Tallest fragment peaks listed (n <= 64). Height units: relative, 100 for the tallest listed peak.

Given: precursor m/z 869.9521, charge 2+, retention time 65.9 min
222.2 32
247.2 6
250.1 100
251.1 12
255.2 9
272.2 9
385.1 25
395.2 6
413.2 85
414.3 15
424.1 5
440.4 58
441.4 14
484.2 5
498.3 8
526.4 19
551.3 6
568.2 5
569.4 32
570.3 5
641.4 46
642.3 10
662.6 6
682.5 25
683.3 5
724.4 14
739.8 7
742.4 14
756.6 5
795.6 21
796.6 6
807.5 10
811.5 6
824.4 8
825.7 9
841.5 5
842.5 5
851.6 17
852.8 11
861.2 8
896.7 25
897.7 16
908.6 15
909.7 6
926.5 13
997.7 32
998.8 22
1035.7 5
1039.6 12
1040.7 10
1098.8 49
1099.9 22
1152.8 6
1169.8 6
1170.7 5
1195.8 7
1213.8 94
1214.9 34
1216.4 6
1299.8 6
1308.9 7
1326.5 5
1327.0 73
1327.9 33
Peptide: IPSDLDDLGLLFGGGLH (prob. 0.99)
Chemical formula: C79H123N19O25; Calculated mass: 1737.8938 Da; Share of listed intensity explained: 66%; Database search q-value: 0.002; Neutral mass: 1737.890 Da; Residues whose order the peaks leave open: I1-D4, L8-G9, G13-H17
What each peak is:
mz,ion
395.2,b4-H2O
413.2,b4
414.3,b4 M+1
440.4,y5
441.4,y5 M+1
498.3,a5
526.4,b5
569.4,y6-H2O
570.3,y6-H2O M+1
641.4,b6
642.3,b6 M+1
682.5,y7-H2O
683.3,y7-H2O M+1
756.6,b7
795.6,y8-H2O
796.6,y8-H2O M+1
841.5,a8
851.6,b8-H2O
852.8,b8-H2O M+1
861.2,p-H2O(2+)
908.6,b9-H2O
909.7,b9-H2O M+1
926.5,b9
1039.6,b10
1040.7,b10 M+1
1098.8,y11
1099.9,y11 M+1
1152.8,b11
1195.8,y12-H2O
1213.8,y12
1214.9,y12 M+1
1299.8,b12
1308.9,y13-H2O
1327.0,y13
1327.9,y13 M+1

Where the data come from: Sample organism: Arabidopsis thaliana. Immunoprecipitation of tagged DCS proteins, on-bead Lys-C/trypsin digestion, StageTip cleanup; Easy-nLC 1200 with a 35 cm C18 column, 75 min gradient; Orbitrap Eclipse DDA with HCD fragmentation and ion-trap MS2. Conditions of this sample: genotype: DCS4 overexpression (Flag tag); treatment: immunoprecipitation bait DCS4 (Flag tag). Digestion: trypsin. For these spectra the fragmentation method was HCD. Expect fragment mass errors of up to 0.5 m/z.